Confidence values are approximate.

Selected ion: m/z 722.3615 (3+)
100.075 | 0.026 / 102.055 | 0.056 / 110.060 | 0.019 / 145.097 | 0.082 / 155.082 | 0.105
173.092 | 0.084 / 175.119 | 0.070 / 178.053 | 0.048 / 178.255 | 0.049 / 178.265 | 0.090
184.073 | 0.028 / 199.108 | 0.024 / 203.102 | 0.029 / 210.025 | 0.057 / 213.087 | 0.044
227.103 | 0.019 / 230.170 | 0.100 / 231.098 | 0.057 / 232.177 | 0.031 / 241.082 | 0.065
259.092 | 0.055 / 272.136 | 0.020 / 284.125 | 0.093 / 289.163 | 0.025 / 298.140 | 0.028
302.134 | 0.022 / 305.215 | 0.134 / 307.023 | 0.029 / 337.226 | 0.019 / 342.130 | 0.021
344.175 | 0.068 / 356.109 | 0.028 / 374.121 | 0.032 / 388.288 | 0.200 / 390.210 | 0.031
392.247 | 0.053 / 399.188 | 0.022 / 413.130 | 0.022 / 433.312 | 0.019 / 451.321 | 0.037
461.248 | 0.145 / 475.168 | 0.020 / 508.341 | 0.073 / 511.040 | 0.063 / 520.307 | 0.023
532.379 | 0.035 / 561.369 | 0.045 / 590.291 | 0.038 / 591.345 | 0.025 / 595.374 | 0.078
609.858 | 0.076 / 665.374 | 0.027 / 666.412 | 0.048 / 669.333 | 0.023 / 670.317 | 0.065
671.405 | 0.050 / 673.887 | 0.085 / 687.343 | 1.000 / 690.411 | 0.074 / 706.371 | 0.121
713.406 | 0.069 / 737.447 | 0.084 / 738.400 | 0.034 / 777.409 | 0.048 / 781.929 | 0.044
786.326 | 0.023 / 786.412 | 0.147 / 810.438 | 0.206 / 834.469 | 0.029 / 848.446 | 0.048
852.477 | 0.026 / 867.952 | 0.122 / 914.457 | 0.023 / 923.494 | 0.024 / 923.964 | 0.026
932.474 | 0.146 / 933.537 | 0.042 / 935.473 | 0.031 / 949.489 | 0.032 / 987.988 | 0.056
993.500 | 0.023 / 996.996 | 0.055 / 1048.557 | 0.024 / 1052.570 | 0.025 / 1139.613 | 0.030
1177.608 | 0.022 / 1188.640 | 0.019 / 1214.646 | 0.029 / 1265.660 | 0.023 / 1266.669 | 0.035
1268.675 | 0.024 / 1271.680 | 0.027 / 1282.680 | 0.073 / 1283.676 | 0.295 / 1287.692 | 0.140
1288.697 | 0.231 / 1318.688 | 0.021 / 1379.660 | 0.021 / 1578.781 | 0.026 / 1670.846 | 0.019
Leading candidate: ATEEDGSEQK(tmtpro)VPEATNR
P(correct): 99%
Monoisotopic mass: 2164.0569 Da; Mass error: +2.7 ppm; Share of listed intensity explained: 56%; Cleavages seen: 14 of 16; Protein match: Antithrombin-III (Serpinc1, P32261); Position in protein: 63-79
Assigned peaks: 687.343 is y6 | 810.438 is y12++ | 786.412 is y7 | 932.474 is y14++ | 461.248 is y4 | 305.215 is cleaved tag | 867.952 is y13++ | 155.082 is b2-H2O | 284.125 is b3-H2O | 673.887 is y9++ | 173.092 is b2 | 145.097 is a2 | 609.858 is y8++ | 690.411 is internal EQK(tmtpro) | 175.119 is y1 | 344.175 is y6++ | 670.317 is y6-NH3 | 241.082 is internal EE-H2O | 231.098 is internal TE | 987.988 is y15-H2O++ | 102.055 is immonium E | 259.092 is internal EE | 996.996 is y15++ | 561.369 is internal QK(tmtpro) | 781.929 is y11++ | 213.087 is internal TE-H2O | 590.291 is y5 | 532.379 is internal K(tmtpro)V | 374.121 is internal EED | 390.210 is y3 | 203.102 is internal TE-CO | 356.109 is internal EED-H2O | 298.140 is internal PEA | 665.374 is y9-NH3++ | 923.964 is y14-NH3++ | 289.163 is y2 | 199.108 is internal PE-CO | 669.333 is y6-H2O | 399.188 is internal PEAT | 302.134 is b3 | 1379.660 is b10 | 475.168 is internal TEED | 272.136 is y2-NH3 | 227.103 is internal PE

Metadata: Species of origin: Mus musculus. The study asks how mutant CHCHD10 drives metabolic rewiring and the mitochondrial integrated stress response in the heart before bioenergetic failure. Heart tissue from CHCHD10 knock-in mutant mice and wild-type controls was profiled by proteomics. Experimental condition: material: heart. Protein cleavage by trypsin. How were the spectra acquired? On Orbitrap Fusion Lumos, using HCD.